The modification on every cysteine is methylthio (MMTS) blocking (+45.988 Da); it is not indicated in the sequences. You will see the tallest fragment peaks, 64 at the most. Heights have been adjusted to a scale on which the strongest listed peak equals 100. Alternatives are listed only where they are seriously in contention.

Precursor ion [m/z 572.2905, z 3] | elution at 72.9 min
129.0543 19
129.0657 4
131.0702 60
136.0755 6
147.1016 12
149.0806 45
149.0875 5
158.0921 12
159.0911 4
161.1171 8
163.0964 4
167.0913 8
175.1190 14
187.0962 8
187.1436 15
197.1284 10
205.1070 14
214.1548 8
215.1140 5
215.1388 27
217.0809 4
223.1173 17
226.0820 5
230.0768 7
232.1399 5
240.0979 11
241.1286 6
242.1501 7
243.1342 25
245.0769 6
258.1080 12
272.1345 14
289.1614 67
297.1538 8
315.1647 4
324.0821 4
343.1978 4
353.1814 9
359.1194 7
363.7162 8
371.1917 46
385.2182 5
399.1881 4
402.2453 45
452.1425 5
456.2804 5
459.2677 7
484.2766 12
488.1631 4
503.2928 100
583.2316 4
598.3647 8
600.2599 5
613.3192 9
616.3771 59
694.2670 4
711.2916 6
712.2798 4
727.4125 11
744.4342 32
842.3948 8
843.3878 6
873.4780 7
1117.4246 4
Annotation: 175.1190 (y_1), 232.1399 (y_2), 289.1614 (y_3), 402.2453 (y_4), 503.2928 (y_5), 616.3771 (y_6), 744.4342 (y_7), 873.4780 (y_8), 243.1342 (b_2), 371.1917 (b_3), 484.2766 (b_4), 613.3192 (b_5), 842.3948 (b_7), 158.0921 (y_1-NH3), 215.1140 (y_2-NH3), 272.1345 (y_3-NH3), 385.2182 (y_4-NH3), 598.3647 (y_6-H2O), 727.4125 (y_7-NH3), 363.7162 (y_7-H2O++), 353.1814 (b_3-H2O), 215.1388 (a_2), 343.1978 (a_3), 456.2804 (a_4), 214.1548 (internal-QL-CO), 217.0809 (internal-DE-CO), 230.0768 (internal-ND), 240.0979 (internal-EQ-H2O), 242.1501 (internal-QL), 245.0769 (internal-DE), 258.1080 (internal-EQ), 359.1194 (internal-END), 488.1631 (internal-ENDE)
Proposed peptide: IEQLENDEQLTIGGR, high
Modified residues: none; Mass error: -2.1 ppm; Bond coverage: 12 of 14; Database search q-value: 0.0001; Residues the ladder does not order: I1-E2, N6-D7

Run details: Derived from Marchantia polymorpha. Protein digestion was performed with trypsin. Spectra were recorded on Orbitrap Exploris 480 using HCD fragmentation.